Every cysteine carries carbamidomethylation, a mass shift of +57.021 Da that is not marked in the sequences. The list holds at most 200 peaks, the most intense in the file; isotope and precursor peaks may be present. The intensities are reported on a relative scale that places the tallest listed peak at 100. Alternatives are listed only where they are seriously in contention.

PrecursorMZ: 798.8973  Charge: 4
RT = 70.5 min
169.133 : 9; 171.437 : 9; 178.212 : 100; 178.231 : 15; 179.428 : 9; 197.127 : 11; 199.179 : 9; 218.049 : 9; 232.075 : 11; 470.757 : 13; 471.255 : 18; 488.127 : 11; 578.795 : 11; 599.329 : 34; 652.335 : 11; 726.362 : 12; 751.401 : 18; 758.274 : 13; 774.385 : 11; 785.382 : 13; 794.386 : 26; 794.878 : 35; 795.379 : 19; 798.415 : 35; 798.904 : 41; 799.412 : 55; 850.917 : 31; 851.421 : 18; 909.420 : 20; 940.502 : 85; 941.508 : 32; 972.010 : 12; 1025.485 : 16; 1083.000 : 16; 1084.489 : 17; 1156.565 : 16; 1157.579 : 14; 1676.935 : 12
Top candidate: VPITPENPCK(gg)EIIGGTSESEPMLSHTVR
How sure: 0.90
Modifications: a diglycine remnant of ubiquitin on K10
Intensity explained: 43%
Cleavages seen: 8 of 27
Stretches of unproven order: V1-P2, I3-N7, P8-I12, G14-E18, S19-E20, P21-L23, H25-R28
Fragment matches:
* 171.437 = y4+++
* 599.329 = y5+
* 940.502 = y8+
* 470.757 = y8++
* 578.795 = y10++
* 794.386 = y15++
* 850.917 = y16++
* 197.127 = b2+
* 751.401 = b7+
* 785.382 = y15-H2O++
* 169.133 = a2+
* 798.904 = p++++
* 652.335 = internal PITPEN
* 851.421 = y16++ M+1
* 941.508 = y8+ M+1

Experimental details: Organism(s): Homo sapiens. The study maps ubiquitylation sites in the ubiquitin ligase mysterin by ubiquitin remnant (K-ε-GG) profiling. HEK293T cells transiently expressed FLAG-tagged wild-type mysterin or its RING finger, RZ finger, ATPase, or combined mutants, or an empty mock control, each in duplicate. Sample details: strain: HEK293T; material: cells; genotype: mysterin RING finger and ATPase mutant (H4014N/K2426A/K2775A) overexpression; extract: K-ε-GG ubiquitin remnant peptide enrichment. Proteins were cut into peptides with trypsin. Mass spectrometer Orbitrap Fusion Lumos, fragmentation HCD.